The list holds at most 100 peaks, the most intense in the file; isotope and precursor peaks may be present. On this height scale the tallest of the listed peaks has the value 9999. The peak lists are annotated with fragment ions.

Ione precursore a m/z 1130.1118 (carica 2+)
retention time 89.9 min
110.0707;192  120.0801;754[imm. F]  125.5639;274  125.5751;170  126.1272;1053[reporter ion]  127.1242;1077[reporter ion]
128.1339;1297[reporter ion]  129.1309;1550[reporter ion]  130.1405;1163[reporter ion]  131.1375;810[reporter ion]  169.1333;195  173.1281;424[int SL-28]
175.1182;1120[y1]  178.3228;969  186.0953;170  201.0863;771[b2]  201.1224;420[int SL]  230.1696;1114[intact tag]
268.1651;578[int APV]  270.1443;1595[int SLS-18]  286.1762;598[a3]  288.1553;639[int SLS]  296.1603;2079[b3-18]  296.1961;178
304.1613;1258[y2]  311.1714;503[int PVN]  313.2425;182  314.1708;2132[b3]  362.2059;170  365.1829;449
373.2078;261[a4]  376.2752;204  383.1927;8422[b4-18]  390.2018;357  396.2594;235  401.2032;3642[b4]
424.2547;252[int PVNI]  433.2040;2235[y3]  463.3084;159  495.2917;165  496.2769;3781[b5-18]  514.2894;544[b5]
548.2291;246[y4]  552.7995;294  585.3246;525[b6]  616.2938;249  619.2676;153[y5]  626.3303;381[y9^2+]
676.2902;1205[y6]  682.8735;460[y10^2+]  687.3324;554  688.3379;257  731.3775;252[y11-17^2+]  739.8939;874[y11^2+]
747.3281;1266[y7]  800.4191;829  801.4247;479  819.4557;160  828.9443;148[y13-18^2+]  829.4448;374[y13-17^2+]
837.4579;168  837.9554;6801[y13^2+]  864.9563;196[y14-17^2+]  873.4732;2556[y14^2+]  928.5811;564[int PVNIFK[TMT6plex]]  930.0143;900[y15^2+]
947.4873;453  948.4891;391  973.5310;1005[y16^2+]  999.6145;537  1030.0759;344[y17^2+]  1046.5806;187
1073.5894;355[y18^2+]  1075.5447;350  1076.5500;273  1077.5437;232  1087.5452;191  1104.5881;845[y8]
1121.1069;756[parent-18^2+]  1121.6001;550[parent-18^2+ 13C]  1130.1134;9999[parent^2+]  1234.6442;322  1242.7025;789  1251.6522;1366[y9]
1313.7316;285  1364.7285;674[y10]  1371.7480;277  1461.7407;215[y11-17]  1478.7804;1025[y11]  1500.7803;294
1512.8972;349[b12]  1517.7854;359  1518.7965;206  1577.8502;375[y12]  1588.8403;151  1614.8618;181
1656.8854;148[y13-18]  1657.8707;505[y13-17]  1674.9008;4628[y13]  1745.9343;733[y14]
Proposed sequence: [Acetyl]-ASLSLAPVNIFK[TMT6plex]AGADEER
Chance of being right: 0.99
Calculated monoisotopic mass: 2258.2110 Da
Precursor error: -0.8 ppm
Matched intensity: 87%
Bonds covered: 18 of 18
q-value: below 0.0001
Protein match: T-complex protein 1 subunit beta (CCT2, P78371)
Residues: 2-20
Organism: Homo sapiens
Measured neutral mass: 2258.209 Da
Order not shown by the fragments: none

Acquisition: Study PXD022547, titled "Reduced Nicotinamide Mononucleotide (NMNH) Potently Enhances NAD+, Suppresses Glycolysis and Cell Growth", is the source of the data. The sample material stems from Homo sapiens. The sample: material: cultured cells. The digestion used trypsin. The spectra come from Orbitrap Fusion Lumos, and fragmentation was by HCD.